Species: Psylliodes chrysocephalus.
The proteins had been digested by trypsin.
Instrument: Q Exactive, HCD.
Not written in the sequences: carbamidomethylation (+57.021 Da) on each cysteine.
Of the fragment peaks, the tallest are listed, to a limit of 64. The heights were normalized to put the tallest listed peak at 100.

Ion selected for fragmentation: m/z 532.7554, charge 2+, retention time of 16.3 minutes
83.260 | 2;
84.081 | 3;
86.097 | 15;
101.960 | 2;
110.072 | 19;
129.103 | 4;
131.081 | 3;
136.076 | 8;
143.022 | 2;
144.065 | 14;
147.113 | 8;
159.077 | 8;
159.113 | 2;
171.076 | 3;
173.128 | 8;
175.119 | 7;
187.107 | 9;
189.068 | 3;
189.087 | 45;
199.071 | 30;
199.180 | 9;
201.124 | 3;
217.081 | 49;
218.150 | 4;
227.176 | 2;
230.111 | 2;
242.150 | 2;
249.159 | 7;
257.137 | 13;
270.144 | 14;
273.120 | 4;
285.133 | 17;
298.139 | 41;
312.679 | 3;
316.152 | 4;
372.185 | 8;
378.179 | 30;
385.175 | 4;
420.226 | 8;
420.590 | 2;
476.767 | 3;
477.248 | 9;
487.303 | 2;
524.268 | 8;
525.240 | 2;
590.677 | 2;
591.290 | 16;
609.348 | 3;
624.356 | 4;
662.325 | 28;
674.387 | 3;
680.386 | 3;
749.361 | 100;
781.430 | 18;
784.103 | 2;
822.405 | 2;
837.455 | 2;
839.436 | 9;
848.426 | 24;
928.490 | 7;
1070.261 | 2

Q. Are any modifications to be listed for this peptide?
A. No modifications to list.

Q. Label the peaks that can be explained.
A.
147.11  y1 +K
218.15  y2 +A
378.18  y3 +C
477.25  y4 +V
591.29  y5 +N
662.33  y6 +A
749.36  y7 +S
848.43  y8 +V
217.08  b2 +DT
316.15  b3 +V
129.10  y1-18
201.12  y2-17
199.07  b2-18
298.14  b3-18
385.18  b4-18
189.09  a2
131.08  int. SA-28
159.08  int. SA
159.11  int. VS-28
187.11  int. VS
273.12  int. SAN
372.19  int. VSAN
84.08  immonium K-17

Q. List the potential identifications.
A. DTVSANVCAK
Probability correct: 99%
Could also be: none close

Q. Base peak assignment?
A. m/z 749.361: y7, the last 7 residues (SANVCAK), charge 1+.

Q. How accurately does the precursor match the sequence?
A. Using the theoretical m/z of 532.7557, one obtains an error of -0.5 ppm.

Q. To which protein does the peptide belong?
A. NADH dehydrogenase [ubiquinone] 1 beta subcomplex subunit 11, mitochondrial (PSYICH_LOCUS2101, A0A9P0CDV6), residues 30 to 39.